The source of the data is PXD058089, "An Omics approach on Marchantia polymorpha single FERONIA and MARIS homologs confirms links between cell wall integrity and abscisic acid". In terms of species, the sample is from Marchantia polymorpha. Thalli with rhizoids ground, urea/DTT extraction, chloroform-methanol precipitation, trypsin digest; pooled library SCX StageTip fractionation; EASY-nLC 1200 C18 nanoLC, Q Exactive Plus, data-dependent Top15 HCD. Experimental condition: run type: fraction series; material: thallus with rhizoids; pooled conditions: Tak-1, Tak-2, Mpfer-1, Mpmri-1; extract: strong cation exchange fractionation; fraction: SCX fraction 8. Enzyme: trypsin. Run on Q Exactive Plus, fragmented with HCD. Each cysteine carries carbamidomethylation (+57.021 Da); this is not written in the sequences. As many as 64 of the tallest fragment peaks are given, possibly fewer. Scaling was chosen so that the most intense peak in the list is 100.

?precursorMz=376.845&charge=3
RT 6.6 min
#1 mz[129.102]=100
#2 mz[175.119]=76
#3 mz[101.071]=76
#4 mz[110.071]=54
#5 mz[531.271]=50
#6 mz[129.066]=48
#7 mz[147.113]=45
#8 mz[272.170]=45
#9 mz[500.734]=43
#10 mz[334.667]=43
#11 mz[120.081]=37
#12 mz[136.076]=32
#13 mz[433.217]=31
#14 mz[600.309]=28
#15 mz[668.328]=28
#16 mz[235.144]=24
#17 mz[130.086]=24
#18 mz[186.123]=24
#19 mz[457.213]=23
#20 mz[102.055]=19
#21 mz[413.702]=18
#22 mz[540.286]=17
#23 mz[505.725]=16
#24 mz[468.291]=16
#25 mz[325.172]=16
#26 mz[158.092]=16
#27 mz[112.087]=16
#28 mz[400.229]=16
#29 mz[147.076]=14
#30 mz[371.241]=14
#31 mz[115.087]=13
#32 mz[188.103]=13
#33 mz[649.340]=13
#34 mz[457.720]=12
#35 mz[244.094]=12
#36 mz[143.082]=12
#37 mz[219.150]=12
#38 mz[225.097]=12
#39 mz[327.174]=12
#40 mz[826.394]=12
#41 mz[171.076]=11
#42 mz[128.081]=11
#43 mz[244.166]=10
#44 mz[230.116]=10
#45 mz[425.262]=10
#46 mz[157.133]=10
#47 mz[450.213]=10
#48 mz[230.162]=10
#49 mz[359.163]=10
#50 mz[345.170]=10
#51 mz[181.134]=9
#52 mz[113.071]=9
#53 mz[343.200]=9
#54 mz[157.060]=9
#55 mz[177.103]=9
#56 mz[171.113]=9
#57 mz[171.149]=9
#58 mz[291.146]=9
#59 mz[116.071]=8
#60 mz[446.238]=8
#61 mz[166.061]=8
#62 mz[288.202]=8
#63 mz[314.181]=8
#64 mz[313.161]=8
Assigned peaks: 101.071 (a2), 110.071 (imm. H), 112.087 (imm. R-NH3), 129.066 (b2), 158.092 (y1-NH3), 175.119 (y1), 188.103 (a3), 272.170 (y2), 334.667 (y5++), 400.229 (y3), 413.702 (y7++), 457.213 (y8++), 500.734 (y9++), 531.271 (y4), 668.328 (y5), 826.394 (y7)
Likeliest peptide: GASSSAHMQPR - 0.99
PTMs: none; Formula: C44H73N17O16S; Share of listed intensity explained: 43%; Bonds covered: 8 of 10; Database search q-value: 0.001